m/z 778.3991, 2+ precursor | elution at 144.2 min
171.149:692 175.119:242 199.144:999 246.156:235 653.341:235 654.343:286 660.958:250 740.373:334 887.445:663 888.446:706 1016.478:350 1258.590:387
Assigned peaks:
| m/z | ion |
|---|---|
| 175.119 | y1 |
| 246.156 | y2 |
| 653.341 | y5 |
| 740.373 | y6 |
| 887.445 | y7 |
| 1016.478 | y8 |
| 1258.590 | y10 |
| 199.144 | b2 |
| 171.149 | a2 |
| 888.446 | y7 iso1 |
Candidate: VVVNQEFSPFYAR, 99%
Precursor error: +0.4 ppm
Explained intensity: 90%
Cleavages seen: 8 of 12
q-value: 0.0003
Measured neutral mass: 1554.784 Da

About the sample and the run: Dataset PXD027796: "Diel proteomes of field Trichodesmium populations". Experimental condition: organism: Trichodesmium; material: colonies of mixed morphology; setting: open ocean surface, subtropical Atlantic; extract: SDS protein extract, tryptic digest. Cleavage enzyme: trypsin. MS instrument: Q Exactive HF.